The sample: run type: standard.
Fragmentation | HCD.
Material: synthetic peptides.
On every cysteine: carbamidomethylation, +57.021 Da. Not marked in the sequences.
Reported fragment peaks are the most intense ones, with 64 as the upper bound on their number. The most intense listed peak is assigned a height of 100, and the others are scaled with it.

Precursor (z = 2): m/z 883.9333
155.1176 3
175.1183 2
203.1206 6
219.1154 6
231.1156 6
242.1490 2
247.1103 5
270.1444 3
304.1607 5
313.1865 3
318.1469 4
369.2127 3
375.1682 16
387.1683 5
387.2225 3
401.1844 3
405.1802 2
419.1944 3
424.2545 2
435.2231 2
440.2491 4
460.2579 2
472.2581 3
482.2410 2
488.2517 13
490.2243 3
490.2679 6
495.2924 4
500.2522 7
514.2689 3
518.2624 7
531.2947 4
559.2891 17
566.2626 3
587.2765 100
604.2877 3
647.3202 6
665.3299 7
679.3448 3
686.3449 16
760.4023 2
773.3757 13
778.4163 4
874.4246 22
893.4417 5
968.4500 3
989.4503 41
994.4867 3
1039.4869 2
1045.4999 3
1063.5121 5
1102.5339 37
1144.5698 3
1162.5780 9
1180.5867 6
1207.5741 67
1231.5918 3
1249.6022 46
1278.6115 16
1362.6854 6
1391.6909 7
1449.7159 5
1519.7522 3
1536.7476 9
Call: VMSSLFLDTSVPGEER
Estimated probability: 99%
PTMs: none
Monoisotopic mass: 1765.8557 Da
Mass error: -2.0 ppm
Backbone bonds with an ion: 13 of 15
Annotation: 175.1183 [y1] | 304.1607 [y2] | 490.2243 [y4] | 587.2765 [y5] | 686.3449 [y6] | 773.3757 [y7] | 874.4246 [y8] | 989.4503 [y9] | 1102.5339 [y10] | 1249.6022 [y11] | 1362.6854 [y12] | 1449.7159 [y13] | 1536.7476 [y14] | 231.1156 [b2] | 318.1469 [b3] | 405.1802 [b4] | 518.2624 [b5] | 665.3299 [b6] | 778.4163 [b7] | 893.4417 [b8] | 994.4867 [b9] | 1180.5867 [b11] | 1231.5918 [y11-18] | 387.1683 [b4-18] | 500.2522 [b5-18] | 647.3202 [b6-18] | 760.4023 [b7-18] | 1063.5121 [b10-18] | 1162.5780 [b11-18] | 203.1206 [a2] | 490.2679 [a5] | 419.1944 [int(MSSL)] | 435.2231 [int(SSLF)]